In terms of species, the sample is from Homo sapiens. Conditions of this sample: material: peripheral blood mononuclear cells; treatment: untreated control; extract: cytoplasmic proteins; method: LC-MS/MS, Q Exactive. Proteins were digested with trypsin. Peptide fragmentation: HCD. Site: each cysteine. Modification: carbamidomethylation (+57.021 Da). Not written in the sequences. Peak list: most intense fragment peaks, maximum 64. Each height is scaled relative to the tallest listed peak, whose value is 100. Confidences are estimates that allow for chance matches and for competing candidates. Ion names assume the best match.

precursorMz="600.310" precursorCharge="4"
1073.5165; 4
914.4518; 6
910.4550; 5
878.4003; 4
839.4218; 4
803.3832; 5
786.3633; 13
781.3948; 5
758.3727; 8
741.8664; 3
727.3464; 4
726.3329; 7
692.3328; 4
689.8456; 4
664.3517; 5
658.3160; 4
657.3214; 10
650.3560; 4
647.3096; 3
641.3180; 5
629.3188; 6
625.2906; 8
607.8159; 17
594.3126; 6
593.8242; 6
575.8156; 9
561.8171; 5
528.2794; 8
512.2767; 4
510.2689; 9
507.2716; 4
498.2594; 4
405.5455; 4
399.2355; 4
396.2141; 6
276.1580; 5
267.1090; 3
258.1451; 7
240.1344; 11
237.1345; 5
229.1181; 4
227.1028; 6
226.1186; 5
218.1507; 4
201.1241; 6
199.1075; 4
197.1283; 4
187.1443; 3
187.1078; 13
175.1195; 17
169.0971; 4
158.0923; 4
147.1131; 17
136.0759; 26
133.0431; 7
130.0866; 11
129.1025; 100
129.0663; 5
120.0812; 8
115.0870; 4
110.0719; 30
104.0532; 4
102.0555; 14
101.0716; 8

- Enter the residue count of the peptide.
  19 residues in total.

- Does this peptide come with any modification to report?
  No, nothing to report.

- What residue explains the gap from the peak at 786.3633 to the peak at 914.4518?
  Delta = 128.0885; match: lysine (K) (residue mass 128.0950).

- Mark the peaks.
  147.1131  y1 +K
276.1580  y2 +E
512.2767  y4 +HV
641.3180  y5 +E
399.2355  b3 +RLE
528.2794  b4 +E
657.3214  b5 +E
786.3633  b6 +E
914.4518  b7 +K
129.1025  y1-H2O
130.0866  y1-NH3
258.1451  y2-H2O
510.2689  b4-H2O
758.3727  a6
102.0555  E immonium
110.0719  H immonium

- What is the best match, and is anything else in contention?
  - RLEEEEKSLEEEKKEHVEK, probability 0.99